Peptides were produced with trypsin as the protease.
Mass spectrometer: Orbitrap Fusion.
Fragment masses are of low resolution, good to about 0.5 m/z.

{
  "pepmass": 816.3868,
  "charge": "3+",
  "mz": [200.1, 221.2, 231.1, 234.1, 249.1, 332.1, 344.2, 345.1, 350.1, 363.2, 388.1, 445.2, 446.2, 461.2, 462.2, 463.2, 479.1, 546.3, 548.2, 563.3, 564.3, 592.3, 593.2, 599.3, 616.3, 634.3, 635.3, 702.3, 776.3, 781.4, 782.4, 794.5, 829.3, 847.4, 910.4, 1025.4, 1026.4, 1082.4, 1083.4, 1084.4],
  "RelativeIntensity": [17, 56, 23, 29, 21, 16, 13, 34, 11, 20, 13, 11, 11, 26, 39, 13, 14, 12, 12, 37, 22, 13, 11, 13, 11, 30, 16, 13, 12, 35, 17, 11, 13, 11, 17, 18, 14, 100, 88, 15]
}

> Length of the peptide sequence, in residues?
Its length is 23 residues.

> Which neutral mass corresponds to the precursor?
The calculation (m/z − 1.00728) × 3 returns 2446.139 Da.

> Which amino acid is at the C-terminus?
K, that is, lysine.

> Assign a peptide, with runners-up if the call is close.
TFTEITTASGENIGDEFATVESK (0.99)

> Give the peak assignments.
{"a2+": 221.2, "b2-H2O+": 231.1, "y2+": 234.1, "b2+": 249.1, "b3-H2O+": 332.1, "y3-H2O+": 345.1, "b3+": 350.1, "y3+": 363.2, "y4-NH3+": 445.2, "b4-H2O+": 461.2, "y4+": 462.2, "y4+ isotope": 463.2, "b4+": 479.1, "y5-NH3+": 546.3, "y5+": 563.3, "b5+": 592.3, "y6-H2O+": 616.3, "y6+": 634.3, "y6+ isotope": 635.3, "b7-H2O+": 776.3, "y7+": 781.4, "y7+ isotope": 782.4, "b7+": 794.5, "b8-H2O+": 847.4, "y8+": 910.4, "y9+": 1025.4, "y9+ isotope": 1026.4, "y10+": 1082.4}